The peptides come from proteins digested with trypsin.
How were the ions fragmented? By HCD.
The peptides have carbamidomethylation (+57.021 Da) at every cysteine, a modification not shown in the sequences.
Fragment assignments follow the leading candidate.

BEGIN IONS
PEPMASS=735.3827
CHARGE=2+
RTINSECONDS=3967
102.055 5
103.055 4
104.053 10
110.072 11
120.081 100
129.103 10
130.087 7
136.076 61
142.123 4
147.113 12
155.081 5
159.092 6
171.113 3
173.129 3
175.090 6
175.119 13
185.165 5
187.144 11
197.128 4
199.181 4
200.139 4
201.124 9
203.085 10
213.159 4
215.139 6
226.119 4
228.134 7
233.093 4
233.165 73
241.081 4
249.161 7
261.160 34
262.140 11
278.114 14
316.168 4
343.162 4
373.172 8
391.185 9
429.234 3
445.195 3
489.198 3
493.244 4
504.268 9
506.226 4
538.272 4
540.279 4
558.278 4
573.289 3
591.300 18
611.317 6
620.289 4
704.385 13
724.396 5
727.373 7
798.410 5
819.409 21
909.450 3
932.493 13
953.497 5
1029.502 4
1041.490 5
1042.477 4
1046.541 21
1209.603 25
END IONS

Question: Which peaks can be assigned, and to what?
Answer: y1 147.11; y2 262.14; y3 391.19; y4 504.27; y5 591.30; y6 704.39; y7 819.41; y8 932.49; y9 1046.54; y10 1209.60; b2 261.16; b4 538.27; y1-H2O 129.10; y1-NH3 130.09; y3-H2O 373.17; y5-H2O 573.29; y9-NH3 1029.50; a2 233.17; int LS-CO 173.13; int NL-CO 200.14; int LS 201.12; int NL 228.13; int YN 278.11; int NLD 343.16; int LDLS 429.23; int SLED 445.20; int YNLD 506.23; immonium E 102.06; immonium F 120.08; immonium Y 136.08

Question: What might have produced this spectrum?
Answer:
- FLYNLDLSLEDK	99%